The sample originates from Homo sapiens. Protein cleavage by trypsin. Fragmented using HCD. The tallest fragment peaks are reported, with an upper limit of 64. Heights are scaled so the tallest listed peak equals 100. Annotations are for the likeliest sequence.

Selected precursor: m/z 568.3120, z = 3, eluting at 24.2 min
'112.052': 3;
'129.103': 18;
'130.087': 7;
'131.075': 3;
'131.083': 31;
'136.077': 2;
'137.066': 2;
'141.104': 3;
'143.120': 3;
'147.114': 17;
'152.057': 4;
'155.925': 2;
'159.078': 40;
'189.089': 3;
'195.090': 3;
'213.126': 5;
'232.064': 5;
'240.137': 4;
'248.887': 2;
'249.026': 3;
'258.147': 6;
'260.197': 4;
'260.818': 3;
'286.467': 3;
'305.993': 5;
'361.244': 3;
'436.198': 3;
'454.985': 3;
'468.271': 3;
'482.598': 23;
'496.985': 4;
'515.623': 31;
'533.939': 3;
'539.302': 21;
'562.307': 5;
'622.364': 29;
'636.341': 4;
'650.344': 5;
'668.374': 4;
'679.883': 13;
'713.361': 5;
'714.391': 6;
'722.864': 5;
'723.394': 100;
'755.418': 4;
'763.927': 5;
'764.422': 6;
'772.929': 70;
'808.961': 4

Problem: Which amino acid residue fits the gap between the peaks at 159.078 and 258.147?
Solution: Observed 99.069, residue mass 99.068, matched to valine (V).

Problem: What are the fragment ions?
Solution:
m/z 147.114: y1
m/z 260.197: y2
m/z 361.244: y3
m/z 622.364: y10^2+
m/z 679.883: y11^2+
m/z 723.394: y12^2+
m/z 482.598: y12^3+
m/z 772.929: y13^2+
m/z 515.623: y13^3+
m/z 539.302: y14^3+
m/z 159.078: b2
m/z 258.147: b3
m/z 129.103: y1-H2O
m/z 130.087: y1-NH3
m/z 714.391: y12-H2O^2+
m/z 763.927: y13-H2O^2+
m/z 764.422: y13-NH3^2+
m/z 240.137: b3-H2O
m/z 713.361: b13-H2O^2+
m/z 131.083: a2
m/z 562.307: prec-H2O^3+

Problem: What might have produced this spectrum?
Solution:
1) SAVSDKQDRLNQTLK (0.99)